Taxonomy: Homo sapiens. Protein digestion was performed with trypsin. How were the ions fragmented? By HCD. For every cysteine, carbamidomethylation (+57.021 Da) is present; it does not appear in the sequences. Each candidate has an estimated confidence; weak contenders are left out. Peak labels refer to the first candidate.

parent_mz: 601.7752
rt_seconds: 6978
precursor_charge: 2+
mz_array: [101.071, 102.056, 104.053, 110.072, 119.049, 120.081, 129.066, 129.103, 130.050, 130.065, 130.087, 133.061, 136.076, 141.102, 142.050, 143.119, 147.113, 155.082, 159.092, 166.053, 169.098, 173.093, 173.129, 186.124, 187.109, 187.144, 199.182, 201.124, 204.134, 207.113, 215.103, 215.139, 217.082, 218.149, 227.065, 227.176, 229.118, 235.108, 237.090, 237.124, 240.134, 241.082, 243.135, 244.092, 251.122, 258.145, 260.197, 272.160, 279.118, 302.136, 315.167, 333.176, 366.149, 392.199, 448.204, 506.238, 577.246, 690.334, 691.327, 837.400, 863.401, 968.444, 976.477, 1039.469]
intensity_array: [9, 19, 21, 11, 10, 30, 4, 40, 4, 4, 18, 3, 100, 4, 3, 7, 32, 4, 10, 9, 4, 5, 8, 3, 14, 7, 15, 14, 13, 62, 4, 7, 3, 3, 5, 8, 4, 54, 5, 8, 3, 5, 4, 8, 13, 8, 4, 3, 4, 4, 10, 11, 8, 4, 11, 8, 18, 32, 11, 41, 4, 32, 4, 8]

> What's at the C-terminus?
The residue is lysine (K).

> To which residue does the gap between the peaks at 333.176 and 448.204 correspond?
Delta = 115.028; match: aspartate (D) (residue mass 115.027).

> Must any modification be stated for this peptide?
No, there is none to report.

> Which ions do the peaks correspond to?
136.076: imm(Y) | 207.113: a2+ | 235.108: b2+ | 837.400: y7+ | 129.103: y1-H2O+ | 147.113: y1+ | 690.334: y6+ | 968.444: y8+ | 120.081: imm(F) | 104.053: imm(M) | 102.056: imm(E) | 130.087: y1-NH3+ | 577.246: y5+ | 187.109: y2-NH3+ | 251.122: int. MF-CO | 204.134: y2+ | 448.204: y4+ | 333.176: y3+ | 315.167: y3-H2O+ | 1039.469: y9+ | 366.149: b3+ | 215.139: int. LE-CO | 392.199: int. MFL | 279.118: int. MF | 243.135: int. LE | 186.124: y2-H2O+

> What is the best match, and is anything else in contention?
YAMFLEDEGK
Probability: 0.99

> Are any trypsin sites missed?
No missed sites.